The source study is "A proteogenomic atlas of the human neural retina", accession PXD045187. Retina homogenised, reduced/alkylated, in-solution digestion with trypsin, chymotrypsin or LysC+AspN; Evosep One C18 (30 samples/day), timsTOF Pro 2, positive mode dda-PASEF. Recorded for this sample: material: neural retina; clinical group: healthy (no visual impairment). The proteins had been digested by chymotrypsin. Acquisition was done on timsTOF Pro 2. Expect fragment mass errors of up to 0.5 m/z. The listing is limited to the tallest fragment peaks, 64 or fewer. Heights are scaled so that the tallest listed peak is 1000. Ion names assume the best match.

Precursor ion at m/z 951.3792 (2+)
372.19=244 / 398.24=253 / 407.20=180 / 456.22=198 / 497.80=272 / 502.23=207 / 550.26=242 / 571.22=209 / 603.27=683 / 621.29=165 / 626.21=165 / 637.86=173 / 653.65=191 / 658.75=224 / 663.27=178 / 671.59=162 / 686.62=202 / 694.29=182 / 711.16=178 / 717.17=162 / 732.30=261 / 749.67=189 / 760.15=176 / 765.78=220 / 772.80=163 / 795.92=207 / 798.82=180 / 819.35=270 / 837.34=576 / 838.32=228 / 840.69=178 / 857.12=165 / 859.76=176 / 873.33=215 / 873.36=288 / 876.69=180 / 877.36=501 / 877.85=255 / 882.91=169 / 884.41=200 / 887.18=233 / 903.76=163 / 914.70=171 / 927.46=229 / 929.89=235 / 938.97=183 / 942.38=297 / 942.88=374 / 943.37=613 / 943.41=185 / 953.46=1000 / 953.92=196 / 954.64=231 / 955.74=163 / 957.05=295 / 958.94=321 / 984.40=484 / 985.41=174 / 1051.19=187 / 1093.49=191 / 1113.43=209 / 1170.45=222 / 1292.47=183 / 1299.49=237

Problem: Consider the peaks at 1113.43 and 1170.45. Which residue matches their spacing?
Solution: A difference of 57.02 is observed; it matches glycine (G), residue mass 57.02.

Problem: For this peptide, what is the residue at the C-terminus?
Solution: M (methionine).

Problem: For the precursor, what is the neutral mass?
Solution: It comes to 1900.744 Da, via (m/z − 1.00728) × 2.

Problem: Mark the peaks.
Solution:
- y4, 550.26
- y5, 621.29
- y7, 837.34
- y8, 984.40
- y9, 1113.43
- y10, 1170.45
- y11, 1299.49
- y15++, 873.36
- b6, 603.27
- b7, 732.30
- b5-H2O, 456.22
- y7-H2O or b15++, 819.35
- p-H2O++, 942.38
- y7 13C, 838.32
- y8 13C, 985.41

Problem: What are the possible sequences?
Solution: VGEGMEEGEFSEAREDM
Estimated probability: 99%
Alternatives: none